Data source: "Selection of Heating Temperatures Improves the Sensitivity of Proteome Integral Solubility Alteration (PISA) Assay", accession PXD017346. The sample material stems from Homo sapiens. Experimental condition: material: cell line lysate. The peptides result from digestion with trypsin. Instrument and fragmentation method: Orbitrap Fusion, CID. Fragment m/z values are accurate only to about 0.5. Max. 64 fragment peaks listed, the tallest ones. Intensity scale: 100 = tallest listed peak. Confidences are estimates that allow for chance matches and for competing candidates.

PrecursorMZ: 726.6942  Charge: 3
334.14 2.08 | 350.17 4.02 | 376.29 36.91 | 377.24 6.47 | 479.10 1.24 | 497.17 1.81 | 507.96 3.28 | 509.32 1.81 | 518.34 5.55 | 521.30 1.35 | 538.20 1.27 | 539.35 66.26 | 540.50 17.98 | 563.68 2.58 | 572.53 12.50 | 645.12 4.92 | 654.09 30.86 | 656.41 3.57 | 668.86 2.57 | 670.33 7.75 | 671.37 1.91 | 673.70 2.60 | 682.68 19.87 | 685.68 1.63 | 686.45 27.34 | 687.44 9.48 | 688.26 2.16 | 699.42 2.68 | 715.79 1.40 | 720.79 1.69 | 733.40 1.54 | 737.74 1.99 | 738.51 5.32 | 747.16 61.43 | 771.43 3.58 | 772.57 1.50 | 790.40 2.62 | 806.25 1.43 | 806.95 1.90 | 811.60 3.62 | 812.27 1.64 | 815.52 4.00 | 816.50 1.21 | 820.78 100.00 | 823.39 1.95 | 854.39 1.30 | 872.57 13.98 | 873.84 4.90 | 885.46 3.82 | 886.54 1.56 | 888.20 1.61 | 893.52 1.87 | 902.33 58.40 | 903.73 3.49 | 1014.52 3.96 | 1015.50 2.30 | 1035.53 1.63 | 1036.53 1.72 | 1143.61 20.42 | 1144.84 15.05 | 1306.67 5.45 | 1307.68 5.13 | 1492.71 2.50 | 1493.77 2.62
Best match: [TMT6plex]-PDDITNEEYGEFYK[TMT6plex], very strong, 99%
Mods: a TMT 6/10/11-plex tag on the N-terminus and a TMT 6/10/11-plex tag on K14
Theoretical neutral mass: 2177.0570 Da
Intensity explained: 85%
Cleavages seen: 10 of 13
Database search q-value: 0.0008
Protein match: Heat shock protein HSP 90-alpha (HSP90AA1, P07900)
Residues: 301-314
Cleavage: one end was not made by the enzyme
Matched peaks: 376.29: y1, 539.35: y2, 686.45: y3, 815.52: y4, 872.57: y5, 518.34: y6 2+, 670.33: b4, 771.43: b5, 885.46: b6, 1014.52: b7, 507.96: b7 2+, 1143.61: b8, 572.53: b8 2+, 1306.67: b9, 654.09: b9 2+, 682.68: b10 2+, 1492.71: b11, 747.16: b11 2+, 820.78: b12 2+, 902.33: b13 2+, 377.24: y1 isotope, 540.50: y2 isotope, 671.37: b4 isotope, 687.44: y3 isotope, 772.57: b5 isotope, 816.50: y4 isotope, 886.54: b6 isotope, 1015.50: b7 isotope, 1307.68: b9 isotope, 1493.77: b11 isotope